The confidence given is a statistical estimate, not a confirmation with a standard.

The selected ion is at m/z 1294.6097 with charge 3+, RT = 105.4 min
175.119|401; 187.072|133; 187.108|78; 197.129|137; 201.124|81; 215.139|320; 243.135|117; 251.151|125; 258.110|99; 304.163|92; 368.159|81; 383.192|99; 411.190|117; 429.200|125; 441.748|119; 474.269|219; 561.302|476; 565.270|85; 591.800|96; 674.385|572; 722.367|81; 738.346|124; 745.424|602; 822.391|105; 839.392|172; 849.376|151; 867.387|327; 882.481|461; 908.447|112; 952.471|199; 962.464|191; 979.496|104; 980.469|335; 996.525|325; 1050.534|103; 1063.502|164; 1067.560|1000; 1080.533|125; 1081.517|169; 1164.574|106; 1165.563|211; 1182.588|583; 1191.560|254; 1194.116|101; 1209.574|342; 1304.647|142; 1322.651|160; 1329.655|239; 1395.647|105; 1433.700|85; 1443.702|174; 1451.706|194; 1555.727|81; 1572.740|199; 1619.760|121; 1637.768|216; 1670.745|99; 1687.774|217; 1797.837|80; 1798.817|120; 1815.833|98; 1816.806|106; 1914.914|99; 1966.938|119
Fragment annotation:
m/z 175.119: y(1) +R
m/z 304.163: y(2) +E
m/z 474.269: y(4) +GL
m/z 561.302: y(5) +S
m/z 674.385: y(6) +L
m/z 745.424: y(7) +A
m/z 882.481: y(8) +H
m/z 441.748: y(8)^2
m/z 996.525: y(9) +N
m/z 1067.560: y(10) +A
m/z 1182.588: y(11) +N[Deamidated]
m/z 591.800: y(11)^2
m/z 1329.655: y(12) +F
m/z 1443.702: y(13) +N
m/z 1572.740: y(14) +E
m/z 1687.774: y(15) +D
m/z 1815.833: y(16) +Q
m/z 1914.914: y(17) +V
m/z 243.135: b(2) +EI
m/z 429.200: b(4) +GE
m/z 867.387: b(8)
m/z 980.469: b(9) +L
m/z 1081.517: b(10) +T
m/z 1209.574: b(11) +Q
m/z 1322.651: b(12) +L
m/z 1451.706: b(13) +E
m/z 1637.768: b(15) +AD
m/z 1966.938: b(18) +LTD
m/z 979.496: y(9)-17
m/z 1050.534: y(10)-17
m/z 1164.574: y(11)-18
m/z 1165.563: y(11)-17
m/z 1555.727: y(14)-17
m/z 1670.745: y(15)-17
m/z 1797.837: y(16)-18
m/z 1798.817: y(16)-17
m/z 411.190: b(4)-18
m/z 849.376: b(8)-18
m/z 962.464: b(9)-18
m/z 1063.502: b(10)-18
m/z 1191.560: b(11)-18
m/z 1304.647: b(12)-18
m/z 1433.700: b(13)-18
m/z 1619.760: b(15)-18
m/z 215.139: a(2)
m/z 839.392: a(8)
m/z 952.471: a(9)
m/z 187.072: internal-GE
m/z 201.124: internal-LS
m/z 251.151: internal-HL
m/z 258.110: internal-GEA
m/z 368.159: internal-TEH
First choice: EIGEATEHLTQLEADLTDVQDENFN[Deamidated]ANHALSGLER with an M+1 precursor
Match probability: 0.80
Could also be: EIGEATEHLTQLEADLTDVQ[Deamidated]DENFN[Deamidated]ANHALSGLER, 0.05
Measured neutral mass: 3880.807 Da (M+1 peak)

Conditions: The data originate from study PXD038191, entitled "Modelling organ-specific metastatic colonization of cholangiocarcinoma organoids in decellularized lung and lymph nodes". Origin (species): Homo sapiens. Enzymatic digestion was performed using trypsin. Spectra were recorded on Orbitrap Fusion Lumos using HCD fragmentation.